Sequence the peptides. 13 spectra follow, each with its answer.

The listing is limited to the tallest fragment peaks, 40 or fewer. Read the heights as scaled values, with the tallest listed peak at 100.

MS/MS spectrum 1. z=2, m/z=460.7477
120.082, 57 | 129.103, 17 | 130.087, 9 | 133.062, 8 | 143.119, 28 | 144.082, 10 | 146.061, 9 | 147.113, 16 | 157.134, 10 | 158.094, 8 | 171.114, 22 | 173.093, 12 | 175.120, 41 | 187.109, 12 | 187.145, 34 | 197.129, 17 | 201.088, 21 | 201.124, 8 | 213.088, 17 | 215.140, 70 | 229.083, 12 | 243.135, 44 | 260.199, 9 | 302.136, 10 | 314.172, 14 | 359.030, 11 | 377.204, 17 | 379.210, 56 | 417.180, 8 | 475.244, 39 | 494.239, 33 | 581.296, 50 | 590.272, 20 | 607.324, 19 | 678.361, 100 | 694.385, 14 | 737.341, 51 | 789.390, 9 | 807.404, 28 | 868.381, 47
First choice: LEAIDFGR
Certainty: confident
Other possibilities: -
Molecular formula: C41H65N11O13; Bond coverage: 6 of 7; Stretches of unproven order: F6-G7
Fragment annotation: {"120.082": "imm. F", "158.094": "y1-NH3+", "173.093": "int. EA-CO", "175.120": "y1+", "201.088": "int. EA", "215.140": "a2+", "243.135": "b2+", "314.172": "b3+", "379.210": "y3+", "494.239": "y4+", "607.324": "y5+", "678.361": "y6+", "789.390": "y7-H2O+", "807.404": "y7+"}

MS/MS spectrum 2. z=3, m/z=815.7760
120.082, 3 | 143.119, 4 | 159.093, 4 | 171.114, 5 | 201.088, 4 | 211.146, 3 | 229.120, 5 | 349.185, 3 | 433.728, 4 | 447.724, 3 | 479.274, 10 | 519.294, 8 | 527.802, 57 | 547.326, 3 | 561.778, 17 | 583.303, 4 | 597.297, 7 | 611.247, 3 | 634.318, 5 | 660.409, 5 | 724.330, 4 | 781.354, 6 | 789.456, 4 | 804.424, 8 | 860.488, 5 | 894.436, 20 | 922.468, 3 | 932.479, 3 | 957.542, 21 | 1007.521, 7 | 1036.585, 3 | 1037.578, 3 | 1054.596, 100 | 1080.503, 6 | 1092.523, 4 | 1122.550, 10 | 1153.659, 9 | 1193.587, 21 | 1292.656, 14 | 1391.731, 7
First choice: AEEGHSLGLIDAVVPPAELVTTAR
Certainty: confident
Other possibilities: -
Molecular formula: C107H177N29O36; Bond coverage: 15 of 23; Stretches of unproven order: A1-E2, E3-S6, V20-R24
Fragment annotation: {"143.119": "int. LG-CO", "171.114": "int. LG", "201.088": "b2+", "229.120": "int. ID", "447.724": "b9++", "479.274": "y9++", "527.802": "y10++", "547.326": "y5+", "561.778": "b11++", "597.297": "b12++", "611.247": "b6+", "660.409": "y6+", "724.330": "b7+", "781.354": "b8+", "789.456": "y7+", "860.488": "y8+", "894.436": "b9+", "957.542": "y9+", "1007.521": "b10+", "1036.585": "y10-H2O+", "1037.578": "y10-NH3+", "1054.596": "y10+", "1122.550": "b11+", "1153.659": "y11+", "1193.587": "b12+", "1292.656": "b13+", "1391.731": "b14+"}

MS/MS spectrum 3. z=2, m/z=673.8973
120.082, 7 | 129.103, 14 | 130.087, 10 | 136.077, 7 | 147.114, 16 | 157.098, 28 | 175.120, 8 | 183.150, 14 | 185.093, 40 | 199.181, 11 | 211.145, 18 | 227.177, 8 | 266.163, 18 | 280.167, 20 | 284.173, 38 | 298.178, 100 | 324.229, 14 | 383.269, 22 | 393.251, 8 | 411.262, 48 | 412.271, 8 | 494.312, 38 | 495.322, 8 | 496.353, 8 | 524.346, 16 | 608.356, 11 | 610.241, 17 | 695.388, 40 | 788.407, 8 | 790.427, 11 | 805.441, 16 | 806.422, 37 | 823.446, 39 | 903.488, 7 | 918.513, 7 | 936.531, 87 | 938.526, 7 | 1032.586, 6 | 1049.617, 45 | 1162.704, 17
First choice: SPLLLQSNPIHK
Certainty: confident
Other possibilities: -
Molecular formula: C61H103N17O17; Bond coverage: 9 of 11; Stretches of unproven order: S1-P2, P9-I10
Fragment annotation: {"129.103": "y1-H2O+", "130.087": "y1-NH3+", "147.114": "y1+", "157.098": "a2+", "183.150": "int. PL-CO", "185.093": "b2+", "199.181": "int. LL-CO", "211.145": "int. PL", "227.177": "int. LL", "266.163": "y2-H2O+", "280.167": "b3-H2O+", "284.173": "y2+", "298.178": "b3+", "324.229": "int. PLL", "383.269": "a4+", "393.251": "b4-H2O+", "411.262": "b4+", "494.312": "y4+", "496.353": "a5+", "524.346": "b5+", "608.356": "y5+", "695.388": "y6+", "805.441": "y7-H2O+", "806.422": "y7-NH3+", "823.446": "y7+", "918.513": "y8-H2O+", "936.531": "y8+", "1032.586": "y9-NH3+", "1049.617": "y9+", "1162.704": "y10+"}

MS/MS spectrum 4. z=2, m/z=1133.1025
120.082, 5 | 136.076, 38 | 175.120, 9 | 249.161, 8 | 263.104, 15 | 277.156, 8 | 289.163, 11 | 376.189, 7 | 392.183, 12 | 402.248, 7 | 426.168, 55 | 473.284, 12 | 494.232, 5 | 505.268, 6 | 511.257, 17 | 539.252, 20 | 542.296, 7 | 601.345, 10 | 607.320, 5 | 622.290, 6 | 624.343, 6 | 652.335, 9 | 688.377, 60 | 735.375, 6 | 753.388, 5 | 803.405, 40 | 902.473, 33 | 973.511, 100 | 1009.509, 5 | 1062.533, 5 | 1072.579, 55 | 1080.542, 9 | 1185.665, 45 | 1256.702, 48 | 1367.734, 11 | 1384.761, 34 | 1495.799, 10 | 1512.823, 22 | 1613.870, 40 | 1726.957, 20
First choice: FDYILTQQALVAVDSGAAINR
Certainty: confident
Other possibilities: -
Molecular formula: C101H161N27O32; Bond coverage: 18 of 20; Stretches of unproven order: F1-D2, G16-A17
Fragment annotation: {"120.082": "imm. F", "136.076": "imm. Y", "175.120": "y1+", "249.161": "int. YI-CO", "263.104": "b2+", "277.156": "int. YI", "289.163": "y2+", "392.183": "int. DYI", "402.248": "y3+", "426.168": "b3+", "473.284": "y4+", "505.268": "int. DYIL", "511.257": "a4+", "539.252": "b4+", "601.345": "y6+", "624.343": "a5+", "652.335": "b5+", "688.377": "y7+", "735.375": "b6-H2O+", "753.388": "b6+", "803.405": "y8+", "902.473": "y9+", "973.511": "y10+", "1009.509": "b8+", "1062.533": "b9-H2O+", "1072.579": "y11+", "1080.542": "b9+", "1185.665": "y12+", "1256.702": "y13+", "1367.734": "y14-NH3+", "1384.761": "y14+", "1495.799": "y15-NH3+", "1512.823": "y15+", "1613.870": "y16+", "1726.957": "y17+"}

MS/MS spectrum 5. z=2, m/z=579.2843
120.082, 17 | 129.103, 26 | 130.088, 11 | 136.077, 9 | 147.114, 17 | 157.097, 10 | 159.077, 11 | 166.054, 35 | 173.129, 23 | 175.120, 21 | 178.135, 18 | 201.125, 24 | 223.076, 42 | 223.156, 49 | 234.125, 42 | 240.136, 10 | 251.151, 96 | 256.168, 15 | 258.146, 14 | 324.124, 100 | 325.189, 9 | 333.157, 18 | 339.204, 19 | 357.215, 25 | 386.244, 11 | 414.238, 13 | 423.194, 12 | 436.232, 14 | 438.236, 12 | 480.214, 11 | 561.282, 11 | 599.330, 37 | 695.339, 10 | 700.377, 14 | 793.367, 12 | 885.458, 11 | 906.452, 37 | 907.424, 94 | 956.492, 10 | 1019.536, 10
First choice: LHPDQEGFSK
Certainty: probable
Other possibilities: -
Molecular formula: C51H76N14O17; Bond coverage: 4 of 9; Stretches of unproven order: L1-H2, P3-D4, Q5-E6, G7-S9
Fragment annotation: {"120.082": "imm. F", "129.103": "y1-H2O+", "130.088": "y1-NH3+", "147.114": "y1+", "223.156": "a2+", "251.151": "b2+", "438.236": "y4+", "695.339": "y6+", "907.424": "y8+"}

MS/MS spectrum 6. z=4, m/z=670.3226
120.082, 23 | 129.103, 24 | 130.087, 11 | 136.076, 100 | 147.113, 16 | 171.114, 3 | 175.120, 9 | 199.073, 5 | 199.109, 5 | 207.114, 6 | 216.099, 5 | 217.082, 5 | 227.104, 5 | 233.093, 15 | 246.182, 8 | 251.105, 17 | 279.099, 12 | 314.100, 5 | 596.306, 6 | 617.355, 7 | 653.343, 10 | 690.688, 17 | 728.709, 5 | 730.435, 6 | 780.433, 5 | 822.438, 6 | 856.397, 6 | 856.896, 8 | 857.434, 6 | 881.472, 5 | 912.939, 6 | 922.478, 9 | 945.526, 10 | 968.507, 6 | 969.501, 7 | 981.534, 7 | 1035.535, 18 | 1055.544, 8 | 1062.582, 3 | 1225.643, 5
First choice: YDDTNPEAEKEEYINHIEEIVK
Certainty: probable
Other possibilities: -
Molecular formula: C117H176N28O44; Bond coverage: 10 of 21; Stretches of unproven order: Y1-D2, D3-T4, P6-E7, A8-E9, K10-I14, N15-H16, E18-I20
Fragment annotation: {"129.103": "y1-H2O+", "130.087": "y1-NH3+", "136.076": "imm. Y", "147.113": "y1+", "199.073": "int. DT-H2O", "199.109": "int. PE-CO", "216.099": "int. TN", "217.082": "int. DT", "227.104": "int. PE", "246.182": "y2+", "251.105": "a2+", "279.099": "b2+", "617.355": "y5+", "690.688": "y17+++", "728.709": "y18+++", "730.435": "y6+", "822.438": "y13++", "922.478": "y15++", "981.534": "y8+", "1035.535": "y17++"}

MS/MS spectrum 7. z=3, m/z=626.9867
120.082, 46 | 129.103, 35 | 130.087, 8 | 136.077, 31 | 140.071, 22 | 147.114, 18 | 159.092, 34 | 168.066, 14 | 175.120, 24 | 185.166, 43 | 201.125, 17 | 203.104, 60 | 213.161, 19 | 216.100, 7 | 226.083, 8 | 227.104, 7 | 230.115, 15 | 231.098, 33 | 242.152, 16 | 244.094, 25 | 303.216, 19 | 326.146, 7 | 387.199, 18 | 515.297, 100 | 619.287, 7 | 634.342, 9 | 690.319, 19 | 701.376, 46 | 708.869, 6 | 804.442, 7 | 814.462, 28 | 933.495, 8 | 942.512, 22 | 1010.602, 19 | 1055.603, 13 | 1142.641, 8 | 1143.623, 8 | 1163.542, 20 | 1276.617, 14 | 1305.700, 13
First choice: TENTQYSLQLWPDRK
Certainty: confident
Other possibilities: -
Molecular formula: C83H127N23O27; Bond coverage: 10 of 14; Stretches of unproven order: T1-E2, N3-Q5, P12-D13
Fragment annotation: {"129.103": "y1-H2O+", "130.087": "y1-NH3+", "136.077": "imm. Y", "147.114": "y1+", "159.092": "imm. W", "201.125": "int. SL", "203.104": "a2+", "216.100": "int. NT", "226.083": "int. EN-H2O", "230.115": "int. TQ", "231.098": "b2+", "242.152": "int. LQ", "244.094": "int. EN", "303.216": "y2+", "515.297": "y4+", "701.376": "y5+", "708.869": "y11-NH3++", "814.462": "y6+", "942.512": "y7+", "1055.603": "y8+", "1142.641": "y9+", "1305.700": "y10+"}

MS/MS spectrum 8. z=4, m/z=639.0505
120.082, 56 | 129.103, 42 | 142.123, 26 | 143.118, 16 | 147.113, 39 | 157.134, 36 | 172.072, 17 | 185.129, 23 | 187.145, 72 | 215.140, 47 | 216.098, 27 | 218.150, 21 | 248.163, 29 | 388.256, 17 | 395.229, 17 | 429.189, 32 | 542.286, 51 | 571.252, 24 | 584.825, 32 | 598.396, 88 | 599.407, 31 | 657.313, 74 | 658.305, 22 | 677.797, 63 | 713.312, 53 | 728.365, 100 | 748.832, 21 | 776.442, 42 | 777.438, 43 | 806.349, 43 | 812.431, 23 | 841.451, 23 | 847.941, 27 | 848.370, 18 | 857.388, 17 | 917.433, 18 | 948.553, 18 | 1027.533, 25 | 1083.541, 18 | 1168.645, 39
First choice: SGFHIDPYHGDQAADTLADFFTK
Certainty: confident
Other possibilities: -
Molecular formula: C116H161N29O37; Bond coverage: 11 of 22; Stretches of unproven order: S1-H4, I5-Y8, H9-Q12, A18-F20
Fragment annotation: {"120.082": "imm. F", "129.103": "y1-H2O+", "147.113": "y1+", "157.134": "int. LA-CO", "185.129": "int. LA", "187.145": "int. TL-CO", "215.140": "int. TL", "248.163": "y2+", "395.229": "y3+", "429.189": "b4+", "677.797": "b12++", "713.312": "b13++", "728.365": "y6+", "748.832": "b14++", "806.349": "b15++", "841.451": "y7+", "848.370": "b16-NH3++", "917.433": "b8+"}

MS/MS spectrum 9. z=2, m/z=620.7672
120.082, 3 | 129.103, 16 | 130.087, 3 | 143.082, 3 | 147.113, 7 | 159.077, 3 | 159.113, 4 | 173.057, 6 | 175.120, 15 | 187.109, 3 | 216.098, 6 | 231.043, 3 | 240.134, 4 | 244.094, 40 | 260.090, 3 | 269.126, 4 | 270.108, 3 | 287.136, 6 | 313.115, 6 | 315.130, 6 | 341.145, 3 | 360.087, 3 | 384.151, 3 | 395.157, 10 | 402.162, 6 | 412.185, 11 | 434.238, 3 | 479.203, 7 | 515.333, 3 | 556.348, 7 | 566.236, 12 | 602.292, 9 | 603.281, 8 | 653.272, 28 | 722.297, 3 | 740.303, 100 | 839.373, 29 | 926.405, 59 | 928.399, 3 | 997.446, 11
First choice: GDAASVSSSGSC(+57.02)R
Certainty: confident
Other possibilities: -
Molecular formula: C45H77N17O22S; Bond coverage: 9 of 12; Stretches of unproven order: G1-D2, G10-C12
Fragment annotation: {"143.082": "int. AA", "159.077": "int. AS", "159.113": "int. SV-CO", "173.057": "b2+", "175.120": "y1+", "187.109": "int. SV", "216.098": "a3+", "244.094": "b3+", "287.136": "a4+", "315.130": "b4+", "384.151": "b5-H2O+", "402.162": "b5+", "479.203": "y4+", "566.236": "y5+", "653.272": "y6+", "722.297": "y7-H2O+", "740.303": "y7+", "839.373": "y8+", "926.405": "y9+", "997.446": "y10+"}

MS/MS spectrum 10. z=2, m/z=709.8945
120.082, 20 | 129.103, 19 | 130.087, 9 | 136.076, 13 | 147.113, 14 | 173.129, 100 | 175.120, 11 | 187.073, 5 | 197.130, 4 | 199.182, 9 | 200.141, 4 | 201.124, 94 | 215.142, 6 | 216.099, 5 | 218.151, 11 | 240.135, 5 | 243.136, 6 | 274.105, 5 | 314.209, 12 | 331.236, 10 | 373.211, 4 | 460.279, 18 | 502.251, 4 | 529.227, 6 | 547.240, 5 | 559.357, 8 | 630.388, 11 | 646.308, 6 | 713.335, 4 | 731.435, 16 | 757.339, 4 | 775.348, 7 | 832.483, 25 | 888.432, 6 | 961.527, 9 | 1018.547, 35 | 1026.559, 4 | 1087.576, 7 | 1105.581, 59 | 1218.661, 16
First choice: SLLSGETTAVEIAK
Certainty: confident
Other possibilities: -
Molecular formula: C61H107N15O23; Bond coverage: 11 of 13; Stretches of unproven order: S1-L2, A9-V10
Fragment annotation: {"129.103": "y1-H2O+", "130.087": "y1-NH3+", "147.113": "y1+", "173.129": "a2+", "187.073": "int. GE", "200.141": "y2-H2O+", "201.124": "b2+", "215.142": "int. EI-CO", "218.151": "y2+", "243.136": "int. EI", "274.105": "int. SGE", "314.209": "b3+", "331.236": "y3+", "373.211": "int. TTAV", "460.279": "y4+", "630.388": "y6+", "731.435": "y7+", "832.483": "y8+", "961.527": "y9+", "1018.547": "y10+", "1087.576": "y11-H2O+", "1105.581": "y11+", "1218.661": "y12+"}

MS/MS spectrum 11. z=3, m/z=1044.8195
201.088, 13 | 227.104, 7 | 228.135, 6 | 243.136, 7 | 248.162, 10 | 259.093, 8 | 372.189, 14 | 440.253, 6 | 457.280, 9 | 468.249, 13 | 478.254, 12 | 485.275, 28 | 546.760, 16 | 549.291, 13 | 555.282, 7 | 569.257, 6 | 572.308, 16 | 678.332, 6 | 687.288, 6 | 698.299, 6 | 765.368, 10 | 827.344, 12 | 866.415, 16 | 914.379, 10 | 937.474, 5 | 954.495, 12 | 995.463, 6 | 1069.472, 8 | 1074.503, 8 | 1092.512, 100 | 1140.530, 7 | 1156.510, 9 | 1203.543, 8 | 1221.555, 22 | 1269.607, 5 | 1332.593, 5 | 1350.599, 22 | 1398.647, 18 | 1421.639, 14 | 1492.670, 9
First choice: SGLNISPDAVADEEIEAAEEPETSEATETK
Certainty: confident
Other possibilities: -
Molecular formula: C129H206N32O58; Bond coverage: 18 of 29; Stretches of unproven order: S1-N4, P7-V10, A11-E13, I15-E16, T27-E28, T29-K30
Fragment annotation: {"201.088": "int. EA", "227.104": "int. EP", "228.135": "int. LN", "243.136": "int. EI", "248.162": "y2+", "259.093": "int. EE", "372.189": "b4+", "457.280": "a5+", "468.249": "b5-NH3+", "478.254": "y4+", "485.275": "b5+", "546.760": "y10++", "549.291": "y5+", "555.282": "b6-NH3+", "569.257": "int. PDAVAD", "572.308": "b6+", "678.332": "y6+", "765.368": "y7+", "866.415": "y8+", "937.474": "b10-NH3+", "954.495": "b10+", "995.463": "y9+", "1074.503": "y10-H2O+", "1092.512": "y10+", "1203.543": "y11-H2O+", "1221.555": "y11+", "1269.607": "b13+", "1332.593": "y12-H2O+", "1350.599": "y12+", "1398.647": "b14+", "1421.639": "y13+", "1492.670": "y14+"}

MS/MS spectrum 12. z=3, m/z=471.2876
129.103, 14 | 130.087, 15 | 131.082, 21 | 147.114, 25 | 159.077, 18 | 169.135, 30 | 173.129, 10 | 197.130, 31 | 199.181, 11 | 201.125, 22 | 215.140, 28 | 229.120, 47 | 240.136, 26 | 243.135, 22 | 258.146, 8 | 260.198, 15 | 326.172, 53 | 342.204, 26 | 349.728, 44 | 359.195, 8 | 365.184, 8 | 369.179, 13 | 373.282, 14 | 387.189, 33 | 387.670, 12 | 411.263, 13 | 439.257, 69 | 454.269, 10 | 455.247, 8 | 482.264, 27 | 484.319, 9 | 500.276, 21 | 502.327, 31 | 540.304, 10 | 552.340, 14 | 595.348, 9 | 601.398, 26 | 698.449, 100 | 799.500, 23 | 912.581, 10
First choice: GTVEIITPVELIK
Certainty: confident
Other possibilities: -
Molecular formula: C65H114N14O20; Bond coverage: 11 of 12; Stretches of unproven order: G1-T2
Fragment annotation: {"129.103": "y1-H2O+", "130.087": "y1-NH3+", "131.082": "a2+", "147.114": "y1+", "159.077": "b2+", "169.135": "int. PV-CO", "173.129": "int. TV-CO", "197.130": "int. PV", "201.125": "int. TV", "215.140": "int. IT", "229.120": "int. VE", "240.136": "b3-H2O+", "243.135": "int. EI", "258.146": "b3+", "260.198": "y2+", "326.172": "int. PVE", "342.204": "int. VEI", "349.728": "y6++", "359.195": "a4+", "369.179": "b4-H2O+", "373.282": "y3+", "387.189": "b4+", "411.263": "int. ITPV", "439.257": "int. PVEL", "482.264": "b5-H2O+", "484.319": "y4-H2O+", "500.276": "b5+", "502.327": "y4+", "552.340": "int. PVELI", "595.348": "b6-H2O+", "601.398": "y5+", "698.449": "y6+", "799.500": "y7+", "912.581": "y8+"}

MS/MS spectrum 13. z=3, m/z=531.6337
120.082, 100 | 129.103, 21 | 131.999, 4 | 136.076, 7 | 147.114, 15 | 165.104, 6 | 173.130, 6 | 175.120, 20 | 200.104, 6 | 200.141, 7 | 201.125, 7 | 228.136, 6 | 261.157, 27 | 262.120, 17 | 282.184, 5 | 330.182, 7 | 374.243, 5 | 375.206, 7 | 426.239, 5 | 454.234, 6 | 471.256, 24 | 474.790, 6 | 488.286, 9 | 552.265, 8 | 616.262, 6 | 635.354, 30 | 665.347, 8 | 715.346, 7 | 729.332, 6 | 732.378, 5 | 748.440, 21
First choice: LSGNVFNILFNLNK
Certainty: confident
Other possibilities: -
Molecular formula: C74H117N19O20; Bond coverage: 9 of 13; Stretches of unproven order: L1-S2, G3-V5, F6-N7
Fragment annotation: {"120.082": "imm. F", "129.103": "y1-H2O+", "147.114": "y1+", "173.130": "a2+", "200.141": "int. NI-CO", "201.125": "b2+", "228.136": "int. NI", "261.157": "y2+", "262.120": "int. FN", "374.243": "y3+", "375.206": "int. FNI", "454.234": "b5-NH3+", "471.256": "b5+", "488.286": "y4+", "635.354": "y5+", "715.346": "b7-NH3+", "732.378": "b7+", "748.440": "y6+"}

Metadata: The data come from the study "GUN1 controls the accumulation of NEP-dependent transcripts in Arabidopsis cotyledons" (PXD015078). The sample comes from Arabidopsis thaliana. The protein sample was treated with trypsin for digestion. The data come from Q Exactive.